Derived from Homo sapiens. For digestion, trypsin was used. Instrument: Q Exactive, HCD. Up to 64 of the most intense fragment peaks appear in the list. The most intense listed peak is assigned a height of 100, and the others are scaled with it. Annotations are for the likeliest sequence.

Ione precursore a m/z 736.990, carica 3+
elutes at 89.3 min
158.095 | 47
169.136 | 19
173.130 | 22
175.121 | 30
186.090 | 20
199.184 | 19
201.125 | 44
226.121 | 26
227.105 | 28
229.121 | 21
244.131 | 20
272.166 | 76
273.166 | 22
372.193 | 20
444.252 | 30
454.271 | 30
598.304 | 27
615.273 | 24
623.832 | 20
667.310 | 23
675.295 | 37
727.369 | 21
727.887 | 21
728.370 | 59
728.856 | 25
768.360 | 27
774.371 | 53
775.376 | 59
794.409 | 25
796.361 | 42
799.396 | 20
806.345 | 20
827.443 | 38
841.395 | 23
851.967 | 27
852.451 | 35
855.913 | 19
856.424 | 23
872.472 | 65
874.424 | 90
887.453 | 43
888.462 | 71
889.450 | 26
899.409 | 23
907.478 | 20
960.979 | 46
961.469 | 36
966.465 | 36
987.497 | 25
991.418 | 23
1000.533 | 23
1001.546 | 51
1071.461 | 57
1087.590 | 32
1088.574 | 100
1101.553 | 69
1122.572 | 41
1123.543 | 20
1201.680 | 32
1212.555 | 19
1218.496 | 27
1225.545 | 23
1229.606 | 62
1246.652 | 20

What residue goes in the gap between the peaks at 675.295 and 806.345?
The gap comes to 131.050. The residue that fits is methionine (M), residue mass 131.040.

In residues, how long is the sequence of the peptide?
Peptide length = 19 residues.

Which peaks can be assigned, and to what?
y1 175.121 | y3^2 226.121 | y5 667.310 | y6 768.360 | y7 899.409 | y9 1071.461 | y10 1218.496 | b6 675.295 | b7 806.345 | b9 991.418 | y1-NH3 158.095

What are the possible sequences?
HSFTMAMNAFGDMTSEEFR [99%]
Probable co-eluting peptide: DKQNIFEFFER/2 at m/z 736.87, with b2 244.131 | b3 372.193 | y4 598.304 | y6 874.424 | y8 1101.553 | y9 1229.606